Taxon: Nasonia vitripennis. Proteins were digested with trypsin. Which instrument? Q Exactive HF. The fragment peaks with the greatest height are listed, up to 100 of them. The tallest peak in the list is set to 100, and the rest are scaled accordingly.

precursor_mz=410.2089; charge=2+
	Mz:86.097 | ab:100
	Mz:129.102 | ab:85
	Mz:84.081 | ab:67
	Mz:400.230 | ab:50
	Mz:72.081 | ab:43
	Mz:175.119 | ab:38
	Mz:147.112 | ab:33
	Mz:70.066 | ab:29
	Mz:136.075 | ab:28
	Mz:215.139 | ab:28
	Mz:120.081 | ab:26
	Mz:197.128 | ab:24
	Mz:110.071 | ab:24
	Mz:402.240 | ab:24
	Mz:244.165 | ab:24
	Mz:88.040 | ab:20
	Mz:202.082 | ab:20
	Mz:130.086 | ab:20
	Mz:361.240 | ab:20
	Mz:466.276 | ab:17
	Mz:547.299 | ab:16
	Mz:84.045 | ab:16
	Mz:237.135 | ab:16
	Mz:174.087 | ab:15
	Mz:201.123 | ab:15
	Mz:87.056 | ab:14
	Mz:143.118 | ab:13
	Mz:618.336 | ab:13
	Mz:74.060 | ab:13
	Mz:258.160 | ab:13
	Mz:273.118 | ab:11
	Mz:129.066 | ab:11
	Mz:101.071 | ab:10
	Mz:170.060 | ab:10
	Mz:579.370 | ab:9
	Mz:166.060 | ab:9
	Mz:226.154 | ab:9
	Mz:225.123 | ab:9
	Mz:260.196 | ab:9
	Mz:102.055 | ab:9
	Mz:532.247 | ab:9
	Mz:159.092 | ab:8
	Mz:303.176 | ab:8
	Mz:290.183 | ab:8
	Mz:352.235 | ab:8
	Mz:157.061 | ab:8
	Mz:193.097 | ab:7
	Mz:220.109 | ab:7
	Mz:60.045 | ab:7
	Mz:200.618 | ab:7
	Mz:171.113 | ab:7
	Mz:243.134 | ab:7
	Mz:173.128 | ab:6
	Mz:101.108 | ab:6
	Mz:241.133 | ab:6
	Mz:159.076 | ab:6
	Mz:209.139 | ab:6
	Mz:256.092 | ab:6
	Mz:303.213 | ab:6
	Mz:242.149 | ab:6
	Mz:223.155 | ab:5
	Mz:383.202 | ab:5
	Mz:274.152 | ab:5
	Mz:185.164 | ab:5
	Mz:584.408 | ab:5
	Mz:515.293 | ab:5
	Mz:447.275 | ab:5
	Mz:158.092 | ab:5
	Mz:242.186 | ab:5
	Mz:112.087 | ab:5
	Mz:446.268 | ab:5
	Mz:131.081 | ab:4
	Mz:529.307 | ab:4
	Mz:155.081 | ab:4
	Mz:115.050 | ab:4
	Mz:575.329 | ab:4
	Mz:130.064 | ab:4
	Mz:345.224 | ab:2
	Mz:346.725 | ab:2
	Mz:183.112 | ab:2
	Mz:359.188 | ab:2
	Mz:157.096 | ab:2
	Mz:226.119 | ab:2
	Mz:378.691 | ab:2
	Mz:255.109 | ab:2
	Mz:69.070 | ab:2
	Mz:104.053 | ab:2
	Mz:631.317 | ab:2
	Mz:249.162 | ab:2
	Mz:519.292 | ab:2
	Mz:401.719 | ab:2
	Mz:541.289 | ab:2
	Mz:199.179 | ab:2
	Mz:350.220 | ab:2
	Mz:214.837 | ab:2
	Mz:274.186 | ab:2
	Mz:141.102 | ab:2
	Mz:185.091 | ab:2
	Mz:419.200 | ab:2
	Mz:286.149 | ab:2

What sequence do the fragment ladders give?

The precursor, m/z 410.2089 with charge state 2+, has neutral mass 818.403 Da.

y series, read from the C-terminus, beginning at water plus a proton (19.018):
y1 175.119: +156.101 = R
y2 303.176: +128.057 = Q
y3 400.230: +97.054 = P
y4 547.299: +147.069 = F
y5 618.336: +71.037 = A
The whole peptide (MH+) lies 201.07 above the last y ion, matching tentatively N + S, order unknown

Start at 1.007 (a proton) and follow the b series from the N-terminus:
b2 202.082: +201.075 = tentatively N + S, order unknown
b3 273.118: +71.036 = A

These singly charged ions give only part of the sequence: <201.075>AFPQR.

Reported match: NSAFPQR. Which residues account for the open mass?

201.075 = NS (calculated 201.075)
The peptide's calculated mass is 818.404 Da.

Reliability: 99%
Annotation:
y1	175.119
y2	303.176
y3	400.230
y4	547.299
y4²⁺	274.152
y5	618.336
b2	202.082
b3	273.118
y1-NH3	158.092
y2-NH3	286.149
y3-NH3	383.202
b3-H2O	255.109
b3-NH3	256.092
a1	87.056
a2	174.087
imm. S	60.045
imm. P	70.066
imm. Q-NH3	84.045
imm. Q	101.071
imm. R-NH3	112.087
imm. F	120.081